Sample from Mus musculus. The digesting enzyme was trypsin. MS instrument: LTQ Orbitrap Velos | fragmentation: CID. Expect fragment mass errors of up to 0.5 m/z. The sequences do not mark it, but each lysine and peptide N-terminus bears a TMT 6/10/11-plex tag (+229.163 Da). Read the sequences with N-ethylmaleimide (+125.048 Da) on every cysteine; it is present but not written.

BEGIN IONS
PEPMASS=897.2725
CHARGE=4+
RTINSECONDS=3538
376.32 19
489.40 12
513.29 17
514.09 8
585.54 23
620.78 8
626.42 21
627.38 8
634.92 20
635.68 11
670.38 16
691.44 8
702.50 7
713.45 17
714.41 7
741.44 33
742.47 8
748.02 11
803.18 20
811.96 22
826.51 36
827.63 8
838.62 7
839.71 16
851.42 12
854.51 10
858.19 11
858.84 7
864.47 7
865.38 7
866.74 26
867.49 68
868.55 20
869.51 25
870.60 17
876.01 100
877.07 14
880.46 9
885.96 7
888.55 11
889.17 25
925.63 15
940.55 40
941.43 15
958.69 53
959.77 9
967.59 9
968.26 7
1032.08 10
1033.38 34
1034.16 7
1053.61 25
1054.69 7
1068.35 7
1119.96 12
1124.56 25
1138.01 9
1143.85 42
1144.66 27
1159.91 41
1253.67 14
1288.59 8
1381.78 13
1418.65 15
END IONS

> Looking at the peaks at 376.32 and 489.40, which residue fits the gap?
Here the gap is 113.08, a match for leucine or isoleucine (L/I) with its residue mass of 113.08.

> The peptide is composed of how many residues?
Length: 27 residues.

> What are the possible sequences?
1. GPLTDVKVPSAESGGGLQSSAVKEDLK | 99%

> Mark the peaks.
376.32 [y1], 489.40 [y2], 585.54 [b7^2], 634.92 [b8^2], 713.45 [b5], 714.41 [b5 iso1], 741.44 [y18^3], 838.62 [y11^2], 867.49 [y12^2], 925.63 [y21^3], 958.69 [y22^3 or y15-H2O^2], 967.59 [y15^2], 1032.08 [y16^2], 1033.38 [b25^3], 1119.96 [b19^2], 1159.91 [y19^2]

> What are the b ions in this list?
b5, b7, b8, b19 and b25.

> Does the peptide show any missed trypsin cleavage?
Missed sites: 2, after K7 and K23.

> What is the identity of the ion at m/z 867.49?
The peak at m/z 867.49 is y12^2: the last 12 residues (GLQSSAVKEDLK), charge 2+.

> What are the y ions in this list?
y1, y2, y11, y12, y15, y16, y18, y19 and y21.